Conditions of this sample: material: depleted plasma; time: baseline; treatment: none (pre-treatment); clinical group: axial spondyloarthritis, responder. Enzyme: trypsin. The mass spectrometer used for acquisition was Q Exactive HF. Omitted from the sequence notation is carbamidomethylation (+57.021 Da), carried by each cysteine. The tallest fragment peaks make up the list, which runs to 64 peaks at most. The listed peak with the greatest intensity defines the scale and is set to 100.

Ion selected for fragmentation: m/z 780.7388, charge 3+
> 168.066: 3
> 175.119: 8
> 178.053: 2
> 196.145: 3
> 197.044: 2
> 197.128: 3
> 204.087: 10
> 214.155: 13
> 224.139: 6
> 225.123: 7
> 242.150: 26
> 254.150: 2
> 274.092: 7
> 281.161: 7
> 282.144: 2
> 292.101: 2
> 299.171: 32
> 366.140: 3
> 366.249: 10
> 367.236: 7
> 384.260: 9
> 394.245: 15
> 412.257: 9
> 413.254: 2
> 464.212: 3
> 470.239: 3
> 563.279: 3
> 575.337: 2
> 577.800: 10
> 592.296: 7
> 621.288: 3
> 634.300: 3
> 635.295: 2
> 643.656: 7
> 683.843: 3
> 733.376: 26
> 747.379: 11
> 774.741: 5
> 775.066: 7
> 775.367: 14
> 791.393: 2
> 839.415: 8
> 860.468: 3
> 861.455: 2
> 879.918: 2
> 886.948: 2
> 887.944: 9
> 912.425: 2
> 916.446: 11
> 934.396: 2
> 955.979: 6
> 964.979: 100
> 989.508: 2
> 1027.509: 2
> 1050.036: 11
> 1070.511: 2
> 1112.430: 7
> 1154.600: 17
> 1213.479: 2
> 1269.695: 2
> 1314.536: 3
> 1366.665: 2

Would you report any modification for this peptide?
No, nothing to report.

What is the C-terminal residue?
R = arginine.

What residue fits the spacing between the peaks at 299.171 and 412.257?
That is a gap of 113.086, so it matches leucine or isoleucine (L/I) (residue mass 113.084).

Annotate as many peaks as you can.
y1	175.119
internal-VP	197.128
a2	214.155
b2-H2O	224.139
b2-NH3	225.123
b2	242.150
b3-H2O	281.161
b3-NH3	282.144
b3	299.171
a4	384.260
b4-H2O	394.245
b4	412.257
internal-PGPPD	464.212
internal-PGPPDV	563.279
y4	575.337
y9++	577.800
internal-PPDVPD	621.288
y11++	683.843
b15++	733.376
precursor-H2O+++	774.741
precursor-NH3+++	775.066
y14++	839.415
y15++	887.944
y16++	916.446
y17-H2O++	955.979
y17++	964.979
y19++	1050.036
y9	1154.600
y11	1366.665

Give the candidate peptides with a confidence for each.
1. QLGLPGPPDVPDHAAYHPFRR: 99%

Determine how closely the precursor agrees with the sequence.
With a calculated m/z of 780.7381, the error comes to +1.0 ppm.

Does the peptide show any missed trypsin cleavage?
1, on the C-terminal side of R20.

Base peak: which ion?
m/z 964.979 = y17++; the last 17 residues (PGPPDVPDHAAYHPFRR), charge 2+.